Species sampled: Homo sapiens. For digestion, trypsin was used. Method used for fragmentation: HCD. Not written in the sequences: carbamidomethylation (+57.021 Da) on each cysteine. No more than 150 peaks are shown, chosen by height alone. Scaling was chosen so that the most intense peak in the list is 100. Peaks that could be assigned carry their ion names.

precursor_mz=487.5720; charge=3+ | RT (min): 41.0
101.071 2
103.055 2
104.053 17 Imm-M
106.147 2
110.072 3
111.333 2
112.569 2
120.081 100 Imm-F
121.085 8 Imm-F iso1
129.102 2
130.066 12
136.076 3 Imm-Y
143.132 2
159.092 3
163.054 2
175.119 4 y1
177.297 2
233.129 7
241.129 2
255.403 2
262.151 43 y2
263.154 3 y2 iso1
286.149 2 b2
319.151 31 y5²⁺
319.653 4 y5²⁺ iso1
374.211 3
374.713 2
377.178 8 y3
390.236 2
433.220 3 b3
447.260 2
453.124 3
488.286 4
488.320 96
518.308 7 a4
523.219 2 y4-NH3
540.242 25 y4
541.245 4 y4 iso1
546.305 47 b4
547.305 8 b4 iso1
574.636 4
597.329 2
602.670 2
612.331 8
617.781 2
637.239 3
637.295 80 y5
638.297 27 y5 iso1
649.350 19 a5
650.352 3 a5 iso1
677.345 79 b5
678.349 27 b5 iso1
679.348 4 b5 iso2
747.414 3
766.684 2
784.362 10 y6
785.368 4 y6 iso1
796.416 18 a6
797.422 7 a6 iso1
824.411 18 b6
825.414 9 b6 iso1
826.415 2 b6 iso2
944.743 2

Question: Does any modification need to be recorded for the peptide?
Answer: No, none.

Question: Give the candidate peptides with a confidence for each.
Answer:
- REFIMFPYDSR - 0.99

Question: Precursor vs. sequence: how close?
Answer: By calculation the m/z is 487.5712, which means an error of +1.6 ppm.

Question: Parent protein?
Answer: Protein TASOR (TASOR, Q9UK61), residues 571 to 581.

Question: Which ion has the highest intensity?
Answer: The peak at m/z 120.081 is Imm-F: the immonium ion of phenylalanine.

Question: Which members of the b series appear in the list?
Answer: b2, b3, b4, b5 and b6.